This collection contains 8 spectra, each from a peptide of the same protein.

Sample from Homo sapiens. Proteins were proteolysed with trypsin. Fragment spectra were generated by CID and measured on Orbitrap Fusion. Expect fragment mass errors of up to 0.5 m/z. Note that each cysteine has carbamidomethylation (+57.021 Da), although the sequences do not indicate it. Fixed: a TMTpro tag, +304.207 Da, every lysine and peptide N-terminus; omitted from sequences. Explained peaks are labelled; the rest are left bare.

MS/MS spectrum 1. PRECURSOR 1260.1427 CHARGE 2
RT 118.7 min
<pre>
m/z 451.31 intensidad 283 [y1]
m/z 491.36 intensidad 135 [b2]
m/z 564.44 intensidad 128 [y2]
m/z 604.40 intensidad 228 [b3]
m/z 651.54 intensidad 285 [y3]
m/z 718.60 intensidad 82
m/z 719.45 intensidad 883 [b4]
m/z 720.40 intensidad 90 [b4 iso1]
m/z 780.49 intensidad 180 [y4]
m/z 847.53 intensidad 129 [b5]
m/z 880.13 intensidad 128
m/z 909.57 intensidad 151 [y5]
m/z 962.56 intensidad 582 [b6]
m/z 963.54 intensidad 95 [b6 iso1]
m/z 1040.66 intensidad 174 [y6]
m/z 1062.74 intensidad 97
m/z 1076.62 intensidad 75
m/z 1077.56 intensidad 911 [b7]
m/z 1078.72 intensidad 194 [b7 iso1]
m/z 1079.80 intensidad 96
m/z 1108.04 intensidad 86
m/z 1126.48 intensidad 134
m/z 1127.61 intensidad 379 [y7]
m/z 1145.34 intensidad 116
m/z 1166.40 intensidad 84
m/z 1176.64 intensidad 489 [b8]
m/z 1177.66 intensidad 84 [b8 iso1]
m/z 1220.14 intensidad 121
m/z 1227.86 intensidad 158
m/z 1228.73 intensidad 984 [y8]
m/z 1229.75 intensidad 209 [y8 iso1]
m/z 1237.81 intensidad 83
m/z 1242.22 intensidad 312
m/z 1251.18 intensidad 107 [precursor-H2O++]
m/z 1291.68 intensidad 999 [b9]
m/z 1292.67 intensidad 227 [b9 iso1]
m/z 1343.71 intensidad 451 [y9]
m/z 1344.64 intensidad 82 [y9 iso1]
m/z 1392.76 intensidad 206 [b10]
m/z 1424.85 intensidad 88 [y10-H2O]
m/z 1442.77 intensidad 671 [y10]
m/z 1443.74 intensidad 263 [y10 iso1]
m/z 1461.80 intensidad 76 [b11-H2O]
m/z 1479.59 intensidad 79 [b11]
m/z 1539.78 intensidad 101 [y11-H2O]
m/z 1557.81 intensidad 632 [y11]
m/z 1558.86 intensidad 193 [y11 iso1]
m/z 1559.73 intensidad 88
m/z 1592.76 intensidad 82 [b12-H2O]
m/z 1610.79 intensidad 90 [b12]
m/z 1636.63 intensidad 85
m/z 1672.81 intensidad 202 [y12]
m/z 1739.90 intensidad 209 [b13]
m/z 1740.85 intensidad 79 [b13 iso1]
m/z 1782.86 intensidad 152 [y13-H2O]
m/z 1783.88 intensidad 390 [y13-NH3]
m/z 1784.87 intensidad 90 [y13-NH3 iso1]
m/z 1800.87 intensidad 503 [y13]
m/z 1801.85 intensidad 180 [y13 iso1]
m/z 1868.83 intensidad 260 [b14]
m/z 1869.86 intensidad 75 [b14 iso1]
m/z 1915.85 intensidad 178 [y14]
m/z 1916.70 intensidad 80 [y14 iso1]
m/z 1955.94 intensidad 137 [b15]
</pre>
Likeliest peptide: SVLDQDDVDTSMEESLK (confidence 99%)

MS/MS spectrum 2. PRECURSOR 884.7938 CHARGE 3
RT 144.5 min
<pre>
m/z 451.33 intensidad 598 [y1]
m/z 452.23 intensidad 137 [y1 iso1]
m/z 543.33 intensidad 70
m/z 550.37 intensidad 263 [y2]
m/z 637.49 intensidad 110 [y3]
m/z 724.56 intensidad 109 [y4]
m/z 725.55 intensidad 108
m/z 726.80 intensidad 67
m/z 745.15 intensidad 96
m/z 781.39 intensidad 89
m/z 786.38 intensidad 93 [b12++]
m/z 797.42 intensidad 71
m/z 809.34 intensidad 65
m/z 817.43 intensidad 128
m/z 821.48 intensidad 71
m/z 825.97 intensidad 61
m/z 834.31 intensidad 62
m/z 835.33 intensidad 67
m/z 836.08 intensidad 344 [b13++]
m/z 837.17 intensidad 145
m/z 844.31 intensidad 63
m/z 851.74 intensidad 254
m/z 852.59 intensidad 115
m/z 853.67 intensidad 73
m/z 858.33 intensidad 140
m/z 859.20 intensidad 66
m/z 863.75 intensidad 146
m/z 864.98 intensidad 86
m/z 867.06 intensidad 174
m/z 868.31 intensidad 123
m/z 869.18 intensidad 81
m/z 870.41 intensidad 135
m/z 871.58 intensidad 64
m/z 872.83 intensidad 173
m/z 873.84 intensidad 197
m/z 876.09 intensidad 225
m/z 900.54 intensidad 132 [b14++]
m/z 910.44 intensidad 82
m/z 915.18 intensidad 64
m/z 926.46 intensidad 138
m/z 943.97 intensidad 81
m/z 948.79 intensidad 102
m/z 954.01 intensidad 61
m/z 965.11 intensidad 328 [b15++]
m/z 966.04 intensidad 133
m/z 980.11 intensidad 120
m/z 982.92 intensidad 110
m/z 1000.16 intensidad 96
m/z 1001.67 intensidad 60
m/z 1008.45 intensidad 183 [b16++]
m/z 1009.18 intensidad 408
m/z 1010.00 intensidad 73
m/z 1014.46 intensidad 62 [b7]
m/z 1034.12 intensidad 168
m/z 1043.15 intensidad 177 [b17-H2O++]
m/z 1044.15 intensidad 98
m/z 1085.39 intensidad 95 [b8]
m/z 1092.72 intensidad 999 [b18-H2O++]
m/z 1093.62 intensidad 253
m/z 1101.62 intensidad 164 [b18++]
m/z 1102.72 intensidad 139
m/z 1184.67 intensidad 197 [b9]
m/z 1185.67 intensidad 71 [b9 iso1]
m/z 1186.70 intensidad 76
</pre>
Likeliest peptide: GSMSYLAAVEEEVEESSVK (confidence 99%)

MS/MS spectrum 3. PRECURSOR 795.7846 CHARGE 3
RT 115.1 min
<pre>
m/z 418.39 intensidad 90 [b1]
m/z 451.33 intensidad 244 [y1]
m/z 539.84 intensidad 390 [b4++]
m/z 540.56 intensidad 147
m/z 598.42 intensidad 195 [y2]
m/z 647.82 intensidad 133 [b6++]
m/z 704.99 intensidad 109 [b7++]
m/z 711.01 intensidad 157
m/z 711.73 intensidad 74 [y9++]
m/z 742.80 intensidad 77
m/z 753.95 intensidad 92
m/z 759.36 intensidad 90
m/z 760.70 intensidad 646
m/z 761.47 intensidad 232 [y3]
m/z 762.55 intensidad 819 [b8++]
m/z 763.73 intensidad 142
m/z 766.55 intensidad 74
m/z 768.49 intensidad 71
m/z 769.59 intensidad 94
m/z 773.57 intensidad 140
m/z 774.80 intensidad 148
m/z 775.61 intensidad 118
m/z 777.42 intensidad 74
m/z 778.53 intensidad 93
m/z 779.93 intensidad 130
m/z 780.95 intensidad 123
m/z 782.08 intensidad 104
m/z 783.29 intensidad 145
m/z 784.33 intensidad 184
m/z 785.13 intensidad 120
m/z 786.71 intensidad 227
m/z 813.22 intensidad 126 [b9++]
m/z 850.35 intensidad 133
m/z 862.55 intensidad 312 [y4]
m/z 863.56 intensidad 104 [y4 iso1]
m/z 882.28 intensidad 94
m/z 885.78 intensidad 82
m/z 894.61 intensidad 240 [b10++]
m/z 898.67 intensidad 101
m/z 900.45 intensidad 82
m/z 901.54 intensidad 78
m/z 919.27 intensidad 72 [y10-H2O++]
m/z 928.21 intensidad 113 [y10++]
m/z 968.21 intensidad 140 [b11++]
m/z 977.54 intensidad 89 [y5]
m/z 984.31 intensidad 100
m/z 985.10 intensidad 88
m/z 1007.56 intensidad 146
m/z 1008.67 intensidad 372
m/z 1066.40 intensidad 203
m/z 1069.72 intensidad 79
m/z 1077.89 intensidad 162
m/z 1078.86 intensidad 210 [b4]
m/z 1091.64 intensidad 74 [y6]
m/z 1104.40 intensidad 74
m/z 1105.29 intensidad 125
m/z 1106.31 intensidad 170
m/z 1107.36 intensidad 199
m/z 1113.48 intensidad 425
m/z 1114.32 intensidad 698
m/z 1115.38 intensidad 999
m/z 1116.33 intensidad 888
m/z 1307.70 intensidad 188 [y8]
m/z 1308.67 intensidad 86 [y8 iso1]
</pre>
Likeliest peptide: LLKDSENDTYFK (confidence 99%)

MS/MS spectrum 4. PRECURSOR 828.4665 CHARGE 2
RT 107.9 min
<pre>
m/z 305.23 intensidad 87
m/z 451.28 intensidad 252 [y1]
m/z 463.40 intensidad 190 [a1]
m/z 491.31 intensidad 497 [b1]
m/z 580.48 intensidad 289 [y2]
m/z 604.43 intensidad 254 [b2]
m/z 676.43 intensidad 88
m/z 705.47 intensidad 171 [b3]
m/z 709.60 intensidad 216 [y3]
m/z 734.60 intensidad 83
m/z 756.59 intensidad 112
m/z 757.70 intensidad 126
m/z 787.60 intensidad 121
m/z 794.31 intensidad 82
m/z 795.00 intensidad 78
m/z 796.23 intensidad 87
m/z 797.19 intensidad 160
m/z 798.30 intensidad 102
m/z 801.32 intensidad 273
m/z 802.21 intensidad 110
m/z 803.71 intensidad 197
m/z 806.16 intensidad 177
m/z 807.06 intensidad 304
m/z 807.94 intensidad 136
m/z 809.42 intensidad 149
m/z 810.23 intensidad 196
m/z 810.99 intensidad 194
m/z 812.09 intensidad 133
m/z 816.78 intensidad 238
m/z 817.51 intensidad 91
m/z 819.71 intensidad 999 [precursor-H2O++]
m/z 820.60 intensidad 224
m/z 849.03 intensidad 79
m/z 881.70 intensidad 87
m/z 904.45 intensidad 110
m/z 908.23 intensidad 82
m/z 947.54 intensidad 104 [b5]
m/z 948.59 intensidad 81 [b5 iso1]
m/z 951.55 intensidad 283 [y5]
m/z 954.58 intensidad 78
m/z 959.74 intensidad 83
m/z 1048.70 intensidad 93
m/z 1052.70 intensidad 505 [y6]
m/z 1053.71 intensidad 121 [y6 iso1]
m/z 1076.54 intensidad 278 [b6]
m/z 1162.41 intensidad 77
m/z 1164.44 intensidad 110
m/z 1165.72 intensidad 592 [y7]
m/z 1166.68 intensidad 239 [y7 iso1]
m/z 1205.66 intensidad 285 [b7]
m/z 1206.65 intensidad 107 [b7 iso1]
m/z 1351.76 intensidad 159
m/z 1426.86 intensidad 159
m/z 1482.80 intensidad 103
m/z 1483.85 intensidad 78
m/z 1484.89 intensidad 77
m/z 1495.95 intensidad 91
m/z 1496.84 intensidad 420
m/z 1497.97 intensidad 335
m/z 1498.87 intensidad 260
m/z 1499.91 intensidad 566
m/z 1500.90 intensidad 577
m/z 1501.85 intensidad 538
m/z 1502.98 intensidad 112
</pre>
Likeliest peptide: WLTNQEEK (confidence 99%)

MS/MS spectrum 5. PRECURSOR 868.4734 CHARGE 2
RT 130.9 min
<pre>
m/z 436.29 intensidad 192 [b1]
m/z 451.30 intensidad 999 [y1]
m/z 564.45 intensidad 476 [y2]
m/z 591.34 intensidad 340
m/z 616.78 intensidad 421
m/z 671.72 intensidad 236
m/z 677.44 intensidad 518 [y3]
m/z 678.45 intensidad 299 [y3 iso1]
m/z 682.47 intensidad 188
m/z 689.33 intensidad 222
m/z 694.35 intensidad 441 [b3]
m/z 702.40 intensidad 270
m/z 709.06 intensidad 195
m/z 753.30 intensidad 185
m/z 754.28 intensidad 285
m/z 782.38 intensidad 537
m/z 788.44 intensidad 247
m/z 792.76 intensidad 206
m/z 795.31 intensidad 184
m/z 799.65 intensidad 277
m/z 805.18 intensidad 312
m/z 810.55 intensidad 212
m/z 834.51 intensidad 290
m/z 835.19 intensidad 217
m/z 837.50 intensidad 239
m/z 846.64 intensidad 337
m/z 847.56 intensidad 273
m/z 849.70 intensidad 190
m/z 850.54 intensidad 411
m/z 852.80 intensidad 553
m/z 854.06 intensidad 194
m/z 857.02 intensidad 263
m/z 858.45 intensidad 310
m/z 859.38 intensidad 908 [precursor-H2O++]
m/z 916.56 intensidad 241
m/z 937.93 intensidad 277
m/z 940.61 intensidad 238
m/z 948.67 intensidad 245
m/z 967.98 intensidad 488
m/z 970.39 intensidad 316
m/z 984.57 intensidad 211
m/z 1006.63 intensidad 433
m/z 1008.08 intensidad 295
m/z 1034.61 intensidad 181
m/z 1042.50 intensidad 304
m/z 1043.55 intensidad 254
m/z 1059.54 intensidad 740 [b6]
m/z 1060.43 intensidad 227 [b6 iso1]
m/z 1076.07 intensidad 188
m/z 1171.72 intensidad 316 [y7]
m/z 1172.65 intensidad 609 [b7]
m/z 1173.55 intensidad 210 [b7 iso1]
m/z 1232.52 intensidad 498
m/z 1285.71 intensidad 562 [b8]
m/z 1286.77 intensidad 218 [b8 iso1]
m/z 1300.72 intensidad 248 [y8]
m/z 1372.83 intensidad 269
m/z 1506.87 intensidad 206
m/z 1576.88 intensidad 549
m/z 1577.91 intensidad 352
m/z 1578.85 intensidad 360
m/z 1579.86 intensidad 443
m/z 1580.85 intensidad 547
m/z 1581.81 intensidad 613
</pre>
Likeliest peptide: MEEYSDLLK (confidence 99%)

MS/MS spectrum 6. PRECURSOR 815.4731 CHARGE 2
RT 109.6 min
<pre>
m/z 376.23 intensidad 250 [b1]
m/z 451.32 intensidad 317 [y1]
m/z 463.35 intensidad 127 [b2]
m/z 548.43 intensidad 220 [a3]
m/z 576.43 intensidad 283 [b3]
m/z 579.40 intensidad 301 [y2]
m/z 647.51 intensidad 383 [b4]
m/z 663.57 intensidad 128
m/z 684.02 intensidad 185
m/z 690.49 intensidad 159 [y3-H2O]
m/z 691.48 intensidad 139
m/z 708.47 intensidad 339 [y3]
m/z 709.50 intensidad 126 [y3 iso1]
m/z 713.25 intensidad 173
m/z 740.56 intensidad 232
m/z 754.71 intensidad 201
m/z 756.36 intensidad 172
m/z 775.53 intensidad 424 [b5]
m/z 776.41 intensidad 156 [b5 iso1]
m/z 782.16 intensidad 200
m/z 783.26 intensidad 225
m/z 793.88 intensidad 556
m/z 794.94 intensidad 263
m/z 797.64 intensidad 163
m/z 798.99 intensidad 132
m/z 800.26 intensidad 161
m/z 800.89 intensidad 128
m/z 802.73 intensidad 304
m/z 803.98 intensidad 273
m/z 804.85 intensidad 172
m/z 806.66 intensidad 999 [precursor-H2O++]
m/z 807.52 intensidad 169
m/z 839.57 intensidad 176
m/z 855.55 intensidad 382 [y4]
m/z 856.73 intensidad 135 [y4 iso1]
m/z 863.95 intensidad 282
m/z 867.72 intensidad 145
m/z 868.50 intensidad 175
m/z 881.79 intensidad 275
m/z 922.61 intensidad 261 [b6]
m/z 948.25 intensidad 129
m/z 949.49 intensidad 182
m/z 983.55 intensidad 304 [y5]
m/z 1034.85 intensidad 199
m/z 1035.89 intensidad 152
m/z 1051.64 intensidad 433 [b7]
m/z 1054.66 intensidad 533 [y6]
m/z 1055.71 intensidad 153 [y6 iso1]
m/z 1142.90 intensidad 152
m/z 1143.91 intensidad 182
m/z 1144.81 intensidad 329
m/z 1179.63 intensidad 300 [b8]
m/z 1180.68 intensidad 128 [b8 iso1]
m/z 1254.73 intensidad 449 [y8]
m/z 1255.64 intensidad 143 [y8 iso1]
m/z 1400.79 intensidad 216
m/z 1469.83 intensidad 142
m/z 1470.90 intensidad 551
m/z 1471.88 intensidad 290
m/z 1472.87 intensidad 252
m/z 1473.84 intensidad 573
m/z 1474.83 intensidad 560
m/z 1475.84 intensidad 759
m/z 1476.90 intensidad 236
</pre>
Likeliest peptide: ASLAQFEQK (confidence 99%)

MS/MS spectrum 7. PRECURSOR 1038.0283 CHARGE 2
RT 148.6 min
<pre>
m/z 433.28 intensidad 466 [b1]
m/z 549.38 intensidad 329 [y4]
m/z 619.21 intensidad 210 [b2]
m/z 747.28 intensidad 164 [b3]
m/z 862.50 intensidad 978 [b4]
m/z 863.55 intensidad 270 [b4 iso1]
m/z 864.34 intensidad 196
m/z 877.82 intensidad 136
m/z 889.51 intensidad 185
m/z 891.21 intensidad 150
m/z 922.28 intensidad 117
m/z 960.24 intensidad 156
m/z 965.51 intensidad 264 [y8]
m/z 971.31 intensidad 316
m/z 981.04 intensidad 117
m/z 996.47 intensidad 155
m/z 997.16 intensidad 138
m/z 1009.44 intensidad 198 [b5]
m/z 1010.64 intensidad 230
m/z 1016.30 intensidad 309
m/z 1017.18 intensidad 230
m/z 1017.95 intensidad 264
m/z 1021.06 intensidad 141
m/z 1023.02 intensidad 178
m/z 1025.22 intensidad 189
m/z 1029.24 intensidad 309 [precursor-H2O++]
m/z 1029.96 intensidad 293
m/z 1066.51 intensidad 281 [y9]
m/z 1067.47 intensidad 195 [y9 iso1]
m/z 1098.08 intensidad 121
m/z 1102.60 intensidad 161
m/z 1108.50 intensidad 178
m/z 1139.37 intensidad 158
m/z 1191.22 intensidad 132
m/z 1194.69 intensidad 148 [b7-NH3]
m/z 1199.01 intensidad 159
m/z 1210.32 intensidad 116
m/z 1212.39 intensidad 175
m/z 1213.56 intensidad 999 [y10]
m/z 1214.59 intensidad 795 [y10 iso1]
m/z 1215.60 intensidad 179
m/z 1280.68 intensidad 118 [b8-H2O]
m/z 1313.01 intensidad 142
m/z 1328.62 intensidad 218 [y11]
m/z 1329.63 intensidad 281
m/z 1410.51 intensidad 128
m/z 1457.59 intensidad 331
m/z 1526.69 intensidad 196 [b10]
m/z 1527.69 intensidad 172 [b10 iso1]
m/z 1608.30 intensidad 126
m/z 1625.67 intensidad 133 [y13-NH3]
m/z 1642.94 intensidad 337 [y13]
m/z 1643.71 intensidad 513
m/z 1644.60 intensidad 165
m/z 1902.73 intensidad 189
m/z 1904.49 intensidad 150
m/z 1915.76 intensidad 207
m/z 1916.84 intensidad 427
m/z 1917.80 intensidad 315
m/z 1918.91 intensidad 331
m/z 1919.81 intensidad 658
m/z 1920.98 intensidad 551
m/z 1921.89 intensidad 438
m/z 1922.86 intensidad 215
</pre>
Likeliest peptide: QWQDFTTSVENLFR (confidence 99%)

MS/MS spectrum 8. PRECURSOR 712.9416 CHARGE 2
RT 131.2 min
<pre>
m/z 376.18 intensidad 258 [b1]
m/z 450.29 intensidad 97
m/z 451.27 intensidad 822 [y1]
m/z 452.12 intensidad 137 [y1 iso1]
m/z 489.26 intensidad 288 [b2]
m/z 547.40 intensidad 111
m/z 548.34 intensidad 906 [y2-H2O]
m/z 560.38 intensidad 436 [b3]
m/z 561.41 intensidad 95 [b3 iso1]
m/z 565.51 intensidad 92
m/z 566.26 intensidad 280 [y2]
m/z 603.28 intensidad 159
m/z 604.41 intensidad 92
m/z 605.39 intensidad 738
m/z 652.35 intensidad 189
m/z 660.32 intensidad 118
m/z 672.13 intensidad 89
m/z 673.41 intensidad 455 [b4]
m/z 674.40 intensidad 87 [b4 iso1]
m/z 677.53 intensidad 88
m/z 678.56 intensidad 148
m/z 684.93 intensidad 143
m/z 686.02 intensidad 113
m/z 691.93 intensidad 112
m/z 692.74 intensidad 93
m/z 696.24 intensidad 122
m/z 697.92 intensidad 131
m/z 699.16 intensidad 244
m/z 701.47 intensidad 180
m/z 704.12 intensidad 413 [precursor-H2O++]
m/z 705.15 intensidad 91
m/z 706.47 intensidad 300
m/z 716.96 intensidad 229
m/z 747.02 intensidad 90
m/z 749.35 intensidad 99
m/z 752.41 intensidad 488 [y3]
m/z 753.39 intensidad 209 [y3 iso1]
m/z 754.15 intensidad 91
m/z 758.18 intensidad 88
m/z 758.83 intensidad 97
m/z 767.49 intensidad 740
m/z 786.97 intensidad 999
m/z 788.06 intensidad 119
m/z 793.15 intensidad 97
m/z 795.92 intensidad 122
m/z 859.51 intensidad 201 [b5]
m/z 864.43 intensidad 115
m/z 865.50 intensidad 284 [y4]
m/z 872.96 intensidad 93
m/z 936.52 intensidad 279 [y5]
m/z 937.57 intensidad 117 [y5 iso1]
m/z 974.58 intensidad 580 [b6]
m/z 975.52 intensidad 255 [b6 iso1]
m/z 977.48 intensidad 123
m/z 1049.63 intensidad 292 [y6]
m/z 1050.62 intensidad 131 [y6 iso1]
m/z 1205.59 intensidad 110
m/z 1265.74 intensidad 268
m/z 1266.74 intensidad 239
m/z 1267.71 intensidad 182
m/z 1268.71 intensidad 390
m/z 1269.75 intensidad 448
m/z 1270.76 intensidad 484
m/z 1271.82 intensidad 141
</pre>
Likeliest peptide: ALALWDK (confidence 99%)

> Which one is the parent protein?
Nesprin-2 (SYNE2, Q8WXH0).